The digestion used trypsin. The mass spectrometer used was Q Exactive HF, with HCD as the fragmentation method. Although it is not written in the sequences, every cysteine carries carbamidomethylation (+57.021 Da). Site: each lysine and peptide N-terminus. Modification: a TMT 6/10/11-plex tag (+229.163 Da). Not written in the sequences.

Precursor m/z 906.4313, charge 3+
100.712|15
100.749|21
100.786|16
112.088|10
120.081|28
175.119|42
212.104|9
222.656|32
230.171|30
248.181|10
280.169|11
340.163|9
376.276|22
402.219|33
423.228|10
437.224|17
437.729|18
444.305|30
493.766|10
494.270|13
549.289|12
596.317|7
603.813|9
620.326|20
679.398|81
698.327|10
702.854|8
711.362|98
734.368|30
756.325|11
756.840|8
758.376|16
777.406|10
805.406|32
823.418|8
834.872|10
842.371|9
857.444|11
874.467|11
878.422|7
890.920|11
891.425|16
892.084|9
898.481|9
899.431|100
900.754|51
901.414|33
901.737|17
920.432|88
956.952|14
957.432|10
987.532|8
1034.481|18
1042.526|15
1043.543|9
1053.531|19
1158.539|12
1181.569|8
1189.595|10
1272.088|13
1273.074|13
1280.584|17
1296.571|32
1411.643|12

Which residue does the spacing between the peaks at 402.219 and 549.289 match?
Spacing 147.070 -> phenylalanine (F), residue mass 147.068.

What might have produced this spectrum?
GDFANAN[+0.9840]NFDNTFGQVSEDLRR, probability 99%

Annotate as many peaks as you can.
[(112.088, "imm(R-NH3)"), (120.081, "imm(F)"), (175.119, "y1"), (222.656, "y3^2"), (230.171, "intact tag"), (280.169, "y4^2"), (402.219, "b2"), (444.305, "y3"), (549.289, "b3"), (603.813, "y10^2"), (620.326, "b4"), (702.854, "y12-NH3^2"), (711.362, "y12^2"), (734.368, "b5"), (758.376, "y6-NH3"), (777.406, "a6"), (805.406, "b6"), (857.444, "y7-NH3"), (890.920, "y15-NH3^2"), (891.425, "y15-NH3^2+i"), (899.431, "y15^2"), (900.754, "p-NH3^3"), (920.432, "b7"), (956.952, "y16^2"), (1034.481, "b8"), (1042.526, "y9-NH3"), (1158.539, "y20^2"), (1189.595, "y10-NH3"), (1272.088, "b21^2"), (1296.571, "b10")]

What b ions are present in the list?
b2, b3, b4, b5, b6, b7, b8, b10 and b21.

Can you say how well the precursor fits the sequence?
The m/z should be 906.4300 in theory, so the error is +1.5 ppm.

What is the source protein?
Fibrinogen alpha chain (Fga, P06399), residues 116 to 137.

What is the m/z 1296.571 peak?
The m/z 1296.571 peak is b10, meaning the first 10 residues (GDFANANNFD), charge 1+.